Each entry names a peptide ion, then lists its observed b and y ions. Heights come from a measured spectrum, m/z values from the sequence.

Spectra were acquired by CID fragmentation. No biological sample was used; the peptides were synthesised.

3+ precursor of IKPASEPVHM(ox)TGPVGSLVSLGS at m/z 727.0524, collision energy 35
242.186; 0.532 = b2
249.158; 0.012 = b5 2+
276.155; 0.162 = y3
313.679; 0.010 = b6 2+
339.239; 0.013 = b3
363.187; 1.000 = y4
410.276; 0.015 = b4
462.256; 0.312 = y5
480.269; 0.157 = b9 2+
497.308; 0.027 = b5
553.787; 0.259 = b10 2+
575.340; 0.151 = y6
604.311; 0.306 = b11 2+
626.351; 0.394 = b6
662.372; 0.170 = y7
679.343; 0.132 = y14 2+
681.348; 0.108 = b13 2+
719.393; 0.373 = y8
730.882; 0.536 = b14 2+
759.393; 0.488 = b15 2+
818.462; 0.027 = y9
822.472; 0.206 = b8
841.925; 0.062 = y17 2+
885.441; 0.098 = y18 2+
915.515; 0.150 = y10
920.959; 0.065 = y19 2+
972.536; 0.446 = y11
1073.584; 0.033 = y12
1106.566; 0.008 = b10
1220.619; 0.094 = y13
1264.635; 0.014 = b12

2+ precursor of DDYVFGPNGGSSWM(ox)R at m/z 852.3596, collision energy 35
322.154; 0.033 = y2
394.124; 0.253 = b3
493.193; 0.332 = b4
504.222; 0.023 = y9 2+
508.234; 0.056 = y3
595.266; 0.172 = y4
606.267; 0.365 = y11 2+
640.261; 0.347 = b5
655.801; 0.092 = y12 2+
682.298; 0.141 = y5
697.283; 0.345 = b6
737.333; 0.260 = y13 2+
739.319; 0.079 = y6
794.336; 0.028 = b7
796.341; 0.440 = y7
908.378; 0.127 = b8
910.384; 0.042 = y8
965.400; 0.054 = b9
1007.436; 0.310 = y9
1022.421; 0.077 = b10
1064.458; 1.000 = y10
1109.453; 0.100 = b11
1196.485; 0.029 = b12
1211.526; 0.650 = y11
1310.595; 0.021 = y12
1382.565; 0.030 = b13
1473.658; 0.002 = y13
1529.600; 0.058 = b14

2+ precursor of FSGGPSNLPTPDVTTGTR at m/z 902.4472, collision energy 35
276.167; 0.001 = y2
333.188; 0.017 = y3
349.151; 0.003 = b4
434.236; 0.029 = y4
446.203; 0.003 = b5
474.243; 0.007 = y9 2+
522.770; 0.005 = y10 2+
533.235; 0.008 = b6
535.283; 0.074 = y5
579.312; 0.017 = y11 2+
634.352; 0.039 = y6
636.333; 0.002 = y12 2+
647.278; 0.033 = b7
728.376; 0.054 = y14 2+
749.379; 0.019 = y7
756.886; 0.039 = y15 2+
760.362; 0.219 = b8
785.397; 0.055 = y16 2+
846.432; 0.253 = y8
857.415; 0.009 = b9
947.479; 0.029 = y9
958.463; 0.048 = b10
1044.532; 1.000 = y10
1157.616; 0.153 = y11
1170.543; 0.020 = b12
1269.611; 0.023 = b13
1271.659; 0.044 = y12
1370.659; 0.008 = b14
1455.744; 0.006 = y14
1471.706; 0.013 = b15
1528.728; 0.001 = b16
1629.776; 0.015 = b17

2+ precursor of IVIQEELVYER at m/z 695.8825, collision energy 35
213.160; 0.098 = b2
304.162; 0.114 = y2
326.244; 0.067 = b3
340.192; 0.001 = y5 2+
404.714; 0.001 = y6 2+
454.302; 0.063 = b4
467.225; 0.897 = y3
469.235; 0.004 = y7 2+
533.264; 0.083 = y8 2+
566.293; 0.425 = y4
583.345; 0.117 = b5
589.806; 1.000 = y9 2+
639.340; 0.037 = y10 2+
679.377; 0.232 = y5
712.388; 0.167 = b6
808.420; 0.373 = y6
825.472; 0.230 = b7
924.540; 0.430 = b8
937.463; 0.656 = y7
1065.521; 0.494 = y8
1087.603; 0.095 = b9
1178.605; 0.505 = y9
1216.646; 0.057 = b10
1277.674; 0.019 = y10

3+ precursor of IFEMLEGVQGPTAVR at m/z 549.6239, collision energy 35
173.116; 0.009 = y3 2+
175.119; 0.060 = y1
261.160; 0.308 = b2
272.166; 0.075 = y5 2+
274.187; 0.111 = y2
300.677; 0.089 = y6 2+
345.224; 0.052 = y3
364.706; 0.224 = y7 2+
390.202; 0.196 = b3
414.240; 0.163 = y8 2+
442.751; 0.288 = y9 2+
446.272; 0.188 = y4
507.272; 0.692 = y10 2+
521.243; 0.559 = b4
543.325; 0.186 = y5
563.814; 0.328 = y11 2+
600.346; 0.495 = y6
629.335; 0.367 = y12 2+
634.327; 0.411 = b5
693.856; 1.000 = y13 2+
728.405; 0.200 = y7
763.370; 0.423 = b6
767.390; 0.235 = y14 2+
820.391; 0.427 = b7
827.473; 0.082 = y8
884.495; 0.108 = y9
919.459; 0.333 = b8
1013.537; 0.012 = y10
1047.518; 0.129 = b9
1104.539; 0.025 = b10

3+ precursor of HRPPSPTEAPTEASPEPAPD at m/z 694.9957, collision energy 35
231.098; 0.090 = y2
288.156; 0.001 = b5 2+
294.167; 0.001 = b2
302.135; 0.002 = y3
336.682; 0.001 = b6 2+
387.206; 0.001 = b7 2+
391.220; 0.001 = b3
399.187; 0.036 = y4
451.728; 0.009 = b8 2+
487.246; 0.013 = b9 2+
488.273; 0.002 = b4
528.230; 0.001 = y5
575.305; 0.001 = b5
586.296; 0.004 = b11 2+
625.283; 0.018 = y6
650.818; 0.074 = b12 2+
686.336; 0.016 = b13 2+
712.315; 0.009 = y7
729.852; 0.052 = b14 2+
773.405; 0.001 = b7
778.379; 0.003 = b15 2+
783.352; 0.005 = y8
842.900; 0.236 = b16 2+
891.426; 0.006 = b17 2+
902.448; 0.001 = b8
912.395; 0.002 = y9
926.945; 1.000 = b18 2+
973.461; 0.002 = y19 2+
973.485; 0.002 = b9
975.471; 0.001 = b19 2+
1013.442; 0.001 = y10
1070.538; 0.001 = b10
1110.495; 0.004 = y11
1181.532; 0.002 = y12
1310.575; 0.001 = y13
1508.675; 0.001 = y15

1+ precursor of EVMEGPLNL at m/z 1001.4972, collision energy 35
359.229; 0.014 = y3
360.159; 0.013 = b3
456.282; 0.491 = y4
489.201; 0.026 = b4
513.303; 0.792 = y5
546.223; 0.054 = b5
642.346; 0.884 = y6
643.276; 0.162 = b6
756.360; 0.667 = b7
773.386; 1.000 = y7
870.403; 0.874 = b8
872.455; 0.018 = y8

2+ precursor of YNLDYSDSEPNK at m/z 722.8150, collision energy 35
261.156; 0.116 = y2
278.114; 0.562 = b2
345.159; 0.003 = y6 2+
358.208; 0.502 = y3
388.675; 0.001 = y7 2+
391.198; 0.157 = b3
470.206; 0.028 = y8 2+
487.251; 0.087 = y4
506.225; 0.282 = b4
574.283; 0.261 = y5
584.262; 0.083 = y10 2+
641.283; 0.119 = y11 2+
669.288; 0.296 = b5
689.310; 0.265 = y6
756.320; 0.087 = b6
776.342; 1.000 = y7
871.347; 0.120 = b7
939.405; 0.875 = y8
958.379; 0.061 = b8
1054.432; 0.979 = y9
1087.422; 0.348 = b9
1167.516; 0.880 = y10
1184.474; 0.010 = b10
1281.559; 0.057 = y11
1298.517; 0.031 = b11

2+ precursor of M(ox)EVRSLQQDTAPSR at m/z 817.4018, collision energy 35
262.151; 0.016 = y2
277.085; 0.018 = b2
359.204; 0.091 = y3
376.154; 0.026 = b3
430.241; 0.081 = y4
508.262; 0.022 = y9 2+
531.289; 1.000 = y5
532.255; 0.389 = b4
552.261; 0.016 = b9 2+
602.785; 0.031 = b10 2+
619.287; 0.026 = b5
638.304; 0.015 = b11 2+
646.315; 0.031 = y6
679.363; 0.815 = y12 2+
730.346; 0.034 = b13 2+
774.374; 0.214 = y7
860.429; 0.034 = b7
902.433; 0.046 = y8
988.488; 0.030 = b8
1102.549; 0.056 = y10
1103.515; 0.592 = b9
1204.563; 0.035 = b10
1258.650; 0.013 = y11
1275.600; 0.082 = b11
1372.653; 0.017 = b12
1459.685; 0.022 = b13

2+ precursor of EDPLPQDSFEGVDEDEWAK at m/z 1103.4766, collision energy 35
342.130; 0.012 = b3
404.229; 0.020 = y3
455.214; 0.046 = b4
533.272; 0.046 = y4
552.266; 0.021 = b5
589.254; 0.001 = y10 2+
648.299; 0.025 = y5
680.325; 0.006 = b6
706.304; 0.002 = y12 2+
763.818; 0.004 = y13 2+
777.341; 0.089 = y6
795.352; 0.023 = b7
827.847; 0.005 = y14 2+
876.373; 1.000 = y15 2+
882.384; 0.012 = b8
892.368; 0.185 = y7
981.442; 0.597 = y17 2+
991.437; 0.037 = y8
1029.452; 0.033 = b9
1038.955; 0.013 = y18 2+
1048.458; 0.164 = y9
1158.495; 0.043 = b10
1177.501; 0.070 = y10
1215.516; 0.009 = b11
1314.585; 0.056 = b12
1324.569; 0.051 = y11
1411.601; 0.121 = y12
1429.612; 0.022 = b13
1526.628; 0.050 = y13
1558.654; 0.015 = b14
1654.687; 0.010 = y14
1673.681; 0.012 = b15
1751.740; 0.196 = y15
1802.724; 0.006 = b16
1864.824; 0.002 = y16
1961.876; 0.003 = y17
1988.803; 0.004 = b17

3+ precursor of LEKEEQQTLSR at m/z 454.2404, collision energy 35
175.119; 0.012 = y1
186.118; 0.001 = b3 2+
188.121; 0.004 = y3 2+
238.645; 0.013 = y4 2+
243.134; 0.192 = b2
262.151; 0.097 = y2
302.674; 0.027 = y5 2+
315.161; 0.005 = b5 2+
366.704; 0.014 = y6 2+
371.229; 0.019 = b3
375.235; 0.204 = y3
379.190; 0.130 = b6 2+
431.225; 0.018 = y7 2+
443.219; 0.289 = b7 2+
476.283; 0.383 = y4
493.743; 0.067 = b8 2+
495.746; 0.009 = y8 2+
500.271; 0.017 = b4
559.794; 1.000 = y9 2+
593.801; 0.012 = b10 2+
604.341; 0.133 = y5
624.315; 0.199 = y10 2+
629.314; 0.048 = b5
732.400; 0.006 = y6
757.373; 0.053 = b6
861.442; 0.002 = y7
885.431; 0.013 = b7
986.479; 0.004 = b8
990.485; 0.004 = y8

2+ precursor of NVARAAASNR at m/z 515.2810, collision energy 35
175.119; 0.488 = y1
214.119; 0.266 = b2
285.156; 0.127 = b3
289.162; 0.096 = y2
295.156; 0.019 = y6 2+
371.204; 0.066 = b8 2+
373.207; 0.132 = y7 2+
376.194; 0.205 = y3
408.725; 0.159 = y8 2+
428.225; 0.056 = b9 2+
441.257; 0.370 = b4
447.231; 0.295 = y4
458.260; 0.281 = y9 2+
518.268; 0.029 = y5
583.331; 0.364 = b6
589.305; 1.000 = y6
654.368; 0.333 = b7
741.400; 0.224 = b8
745.406; 0.048 = y7
816.443; 0.040 = y8
855.443; 0.684 = b9